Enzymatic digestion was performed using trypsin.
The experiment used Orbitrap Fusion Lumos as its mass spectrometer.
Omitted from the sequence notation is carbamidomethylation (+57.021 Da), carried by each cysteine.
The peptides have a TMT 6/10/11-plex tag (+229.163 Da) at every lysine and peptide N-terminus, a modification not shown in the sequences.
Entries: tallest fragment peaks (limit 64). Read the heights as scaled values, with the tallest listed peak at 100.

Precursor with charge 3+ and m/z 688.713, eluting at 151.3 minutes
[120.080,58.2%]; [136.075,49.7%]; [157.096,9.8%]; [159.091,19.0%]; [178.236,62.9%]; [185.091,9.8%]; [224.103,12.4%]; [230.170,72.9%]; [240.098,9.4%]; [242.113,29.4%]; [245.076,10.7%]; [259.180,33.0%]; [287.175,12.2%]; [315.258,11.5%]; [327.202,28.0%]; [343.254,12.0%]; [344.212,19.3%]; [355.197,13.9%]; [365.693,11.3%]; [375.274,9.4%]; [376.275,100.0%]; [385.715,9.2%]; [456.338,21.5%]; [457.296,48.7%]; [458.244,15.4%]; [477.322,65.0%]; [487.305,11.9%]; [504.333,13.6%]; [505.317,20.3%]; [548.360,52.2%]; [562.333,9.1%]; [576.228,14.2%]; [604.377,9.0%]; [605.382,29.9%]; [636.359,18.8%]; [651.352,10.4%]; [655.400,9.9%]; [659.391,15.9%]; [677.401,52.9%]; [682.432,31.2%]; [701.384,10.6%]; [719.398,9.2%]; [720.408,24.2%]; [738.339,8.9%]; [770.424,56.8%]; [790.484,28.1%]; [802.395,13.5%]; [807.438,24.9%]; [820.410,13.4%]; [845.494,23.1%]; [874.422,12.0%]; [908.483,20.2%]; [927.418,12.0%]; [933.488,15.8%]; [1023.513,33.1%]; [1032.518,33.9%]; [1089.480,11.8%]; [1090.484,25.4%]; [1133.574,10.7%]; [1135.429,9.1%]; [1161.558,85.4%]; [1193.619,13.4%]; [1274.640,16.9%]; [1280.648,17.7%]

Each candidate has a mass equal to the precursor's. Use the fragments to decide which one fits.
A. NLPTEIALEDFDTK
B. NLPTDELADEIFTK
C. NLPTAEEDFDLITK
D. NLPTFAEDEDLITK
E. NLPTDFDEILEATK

NLPTDFDEILEATK (E).

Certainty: 99%
Assignments: {"120.080": "imm(F)", "230.170": "tag ion", "245.076": "internal DE", "344.212": "b1", "376.275": "y1", "457.296": "b2", "477.322": "y2", "548.360": "y3", "576.228": "internal PTDFD", "655.400": "b4", "659.391": "y4-H2O", "677.401": "y4", "770.424": "b5", "790.484": "y5", "1032.518": "b7", "1133.574": "a8", "1161.558": "b8", "1274.640": "b9"}